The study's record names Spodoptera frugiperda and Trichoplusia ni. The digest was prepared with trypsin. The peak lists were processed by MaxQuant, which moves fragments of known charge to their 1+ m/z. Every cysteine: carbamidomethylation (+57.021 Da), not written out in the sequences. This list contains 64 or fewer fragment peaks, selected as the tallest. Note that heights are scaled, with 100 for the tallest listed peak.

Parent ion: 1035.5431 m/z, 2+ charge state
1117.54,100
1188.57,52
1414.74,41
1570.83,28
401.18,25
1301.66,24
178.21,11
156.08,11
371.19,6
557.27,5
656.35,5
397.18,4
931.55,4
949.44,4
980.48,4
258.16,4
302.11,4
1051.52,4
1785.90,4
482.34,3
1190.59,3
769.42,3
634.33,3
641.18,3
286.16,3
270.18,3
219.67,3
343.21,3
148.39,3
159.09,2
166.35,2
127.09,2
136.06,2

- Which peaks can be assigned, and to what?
  156.08: y1, 159.09: W immonium, 258.16: a2, 270.18: int GVL, 286.16: b2, 302.11: int WD, 371.19: int DVGV, 401.18: b3, 557.27: b5, 634.33: int PAPRPD, 656.35: b6, 769.42: b7, 949.44: y8, 1117.54: y10, 1188.57: y11, 1301.66: y12, 1414.74: y13, 1570.83: y15

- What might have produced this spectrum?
  1) VWDVGVLLAPAPRPDQAEH, near certain

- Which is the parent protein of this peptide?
  WD repeat and FYVE domain-containing protein 2 (LOC113493185, A0A7E5VEY9, Trichoplusia ni), residues 400 to 418.

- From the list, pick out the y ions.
  y1, y8, y10, y11, y12, y13 and y15.

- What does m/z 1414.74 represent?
  Ion y13 is the peak at m/z 1414.74: the last 13 residues (LLAPAPRPDQAEH), charge 1+.

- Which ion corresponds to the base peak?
  m/z 1117.54 is y10: the last 10 residues (PAPRPDQAEH), charge 1+.